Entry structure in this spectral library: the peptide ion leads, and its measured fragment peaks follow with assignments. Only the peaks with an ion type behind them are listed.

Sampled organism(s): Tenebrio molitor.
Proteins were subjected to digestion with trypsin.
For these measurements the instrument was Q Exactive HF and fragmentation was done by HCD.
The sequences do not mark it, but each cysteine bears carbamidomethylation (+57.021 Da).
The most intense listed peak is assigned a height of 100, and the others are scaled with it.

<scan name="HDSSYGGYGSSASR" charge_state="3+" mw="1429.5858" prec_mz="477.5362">
<mz>110.072 136.076 141.066 158.092 159.077 175.119 245.125 253.094 262.151 324.127 333.188 409.147 420.221 427.156 489.242 507.254 546.265 564.274 647.242 676.270 686.252 704.264 727.335</mz>
<h>27 100 3 4 5 18 4 12 6 6 7 6 17 9 3 16 10 52 5 3 6 27 5</h>
<assignment>"Imm-H" "Imm-Y" "internal SA-H2O" "y1-NH3" "internal SA" "y1" "y2-NH3" "b2" "y2" "b6++" "y3" "b4-H2O" "y4" "b4" "y5-H2O" "y5" "y6-H2O" "y6" "b6" "a7" "b7-H2O" "b7" "y7"</assignment>
</scan>
Confidence: 99%

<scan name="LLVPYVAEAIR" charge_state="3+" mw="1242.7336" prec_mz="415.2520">
<mz>136.075 158.093 175.119 199.181 227.176 271.176 288.203 326.241 359.241 360.192 423.296 470.274 473.276 488.284 558.363 559.319 586.359 658.388 821.452</mz>
<h>73 13 53 30 43 9 14 13 52 23 10 8 8 54 8 100 15 20 13</h>
<assignment>"Imm-Y" "y1-NH3" "y1" "a2" "b2" "y2-NH3" "y2" "b3" "y3" "internal VPY" "b4" "y4-H2O" "internal LVPY" "y4" "a5" "y5" "b5" "y6" "y7"</assignment>
</scan>
Confidence: 99%